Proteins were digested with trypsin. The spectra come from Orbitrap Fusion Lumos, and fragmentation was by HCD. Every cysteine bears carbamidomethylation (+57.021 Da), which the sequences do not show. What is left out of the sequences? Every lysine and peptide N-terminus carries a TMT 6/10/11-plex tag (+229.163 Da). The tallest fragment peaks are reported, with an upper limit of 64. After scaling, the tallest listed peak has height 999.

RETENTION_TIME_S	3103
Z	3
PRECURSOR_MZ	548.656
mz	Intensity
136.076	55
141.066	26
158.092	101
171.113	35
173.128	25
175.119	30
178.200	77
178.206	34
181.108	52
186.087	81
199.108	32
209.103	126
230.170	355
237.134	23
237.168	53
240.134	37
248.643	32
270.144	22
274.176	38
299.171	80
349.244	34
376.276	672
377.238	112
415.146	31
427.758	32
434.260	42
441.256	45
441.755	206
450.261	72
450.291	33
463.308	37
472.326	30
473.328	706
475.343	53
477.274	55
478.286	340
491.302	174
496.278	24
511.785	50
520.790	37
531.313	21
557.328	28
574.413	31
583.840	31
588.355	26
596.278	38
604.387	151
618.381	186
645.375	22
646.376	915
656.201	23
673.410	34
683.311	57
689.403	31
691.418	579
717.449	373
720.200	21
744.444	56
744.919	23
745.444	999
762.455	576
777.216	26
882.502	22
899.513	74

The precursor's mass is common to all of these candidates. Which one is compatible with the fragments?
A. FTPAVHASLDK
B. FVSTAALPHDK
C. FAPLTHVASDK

A. The b and y ions that match come to 16 for A, 3 for B and 3 for C.

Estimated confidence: 0.99
Annotated peaks:
171.113 → int AV
181.108 → int HA-CO
199.108 → int TP
209.103 → int HA
230.170 → intact tag
237.134 → int VH
270.144 → int TPA
349.244 → a1
376.276 → y1
377.238 → b1
441.256 → y6-H2O^2+
441.755 → b6^2+
450.261 → y6^2+
450.291 → a2
477.274 → b7^2+
478.286 → b2
491.302 → y2
511.785 → b8-H2O^2+
520.790 → b8^2+
557.328 → b3-H2O
583.840 → y9^2+
604.387 → y3
618.381 → a4
646.376 → b4
673.410 → y4-H2O
691.418 → y4
717.449 → a5
744.444 → y5-H2O
745.444 → b5
762.455 → y5
882.502 → b6
899.513 → y6